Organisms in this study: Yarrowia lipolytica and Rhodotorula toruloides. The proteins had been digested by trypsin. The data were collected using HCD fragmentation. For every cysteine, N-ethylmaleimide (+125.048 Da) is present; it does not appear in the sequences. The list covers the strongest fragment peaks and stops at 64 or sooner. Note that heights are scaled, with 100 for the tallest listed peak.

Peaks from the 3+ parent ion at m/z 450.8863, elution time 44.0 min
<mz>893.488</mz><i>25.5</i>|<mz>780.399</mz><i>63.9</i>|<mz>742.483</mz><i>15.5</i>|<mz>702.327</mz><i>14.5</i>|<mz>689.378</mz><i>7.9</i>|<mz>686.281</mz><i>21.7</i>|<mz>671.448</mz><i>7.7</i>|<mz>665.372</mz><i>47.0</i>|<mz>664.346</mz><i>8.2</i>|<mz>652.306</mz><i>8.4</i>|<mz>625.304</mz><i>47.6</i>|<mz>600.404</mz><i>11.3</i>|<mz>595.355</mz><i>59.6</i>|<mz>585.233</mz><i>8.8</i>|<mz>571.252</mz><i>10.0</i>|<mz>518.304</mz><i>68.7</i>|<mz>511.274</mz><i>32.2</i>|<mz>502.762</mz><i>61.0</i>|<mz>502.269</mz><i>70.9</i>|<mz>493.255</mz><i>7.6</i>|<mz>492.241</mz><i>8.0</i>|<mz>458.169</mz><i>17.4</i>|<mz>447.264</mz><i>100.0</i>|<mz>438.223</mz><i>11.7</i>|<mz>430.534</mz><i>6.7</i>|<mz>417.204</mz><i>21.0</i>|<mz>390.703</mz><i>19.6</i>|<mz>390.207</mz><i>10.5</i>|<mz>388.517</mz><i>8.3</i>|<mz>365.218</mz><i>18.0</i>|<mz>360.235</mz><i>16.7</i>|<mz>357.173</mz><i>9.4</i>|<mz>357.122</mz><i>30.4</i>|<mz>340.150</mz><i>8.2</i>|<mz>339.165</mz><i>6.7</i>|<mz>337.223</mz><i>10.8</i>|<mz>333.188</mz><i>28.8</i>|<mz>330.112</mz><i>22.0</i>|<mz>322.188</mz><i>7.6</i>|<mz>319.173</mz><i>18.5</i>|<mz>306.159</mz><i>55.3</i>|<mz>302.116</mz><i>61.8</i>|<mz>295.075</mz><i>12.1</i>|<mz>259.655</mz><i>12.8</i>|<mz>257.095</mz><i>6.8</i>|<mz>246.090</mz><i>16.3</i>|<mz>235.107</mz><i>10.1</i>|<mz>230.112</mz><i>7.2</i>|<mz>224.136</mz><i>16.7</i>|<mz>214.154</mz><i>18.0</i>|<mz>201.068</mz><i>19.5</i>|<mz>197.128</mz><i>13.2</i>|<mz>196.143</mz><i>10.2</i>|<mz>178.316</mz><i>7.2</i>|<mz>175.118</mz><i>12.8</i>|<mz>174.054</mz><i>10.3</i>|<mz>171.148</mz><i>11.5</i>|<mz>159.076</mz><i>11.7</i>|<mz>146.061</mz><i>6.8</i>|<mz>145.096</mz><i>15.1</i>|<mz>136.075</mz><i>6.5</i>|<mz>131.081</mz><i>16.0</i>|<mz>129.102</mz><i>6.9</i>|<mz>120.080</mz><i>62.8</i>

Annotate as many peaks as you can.
360.235 y3 | 447.264 y4 | 224.136 y4++ | 518.304 y5 | 259.655 y5++ | 665.372 y6 | 333.188 y6++ | 780.399 y7 | 390.703 y7++ | 893.488 y8 | 511.274 y9++ | 625.304 y10++ | 417.204 y10+++ | 330.112 b2 | 458.169 b3 | 571.252 b4 | 686.281 b5 | 129.102 y1-H2O | 502.269 y9-H2O++ | 502.762 y9-NH3++ | 302.116 a2 | 357.122 CQ internal | 357.173 QID internal | 585.233 CQID internal | 120.080 F immonium

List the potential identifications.
TCQIDFASGRK
Estimated probability: 0.99
Apparently also in the isolation window: SAAALLVAGK, 2+, precursor 450.78. Ions: 159.076 b2 | 230.112 b3 | 600.404 y6 | 671.448 y7 | 742.483 y8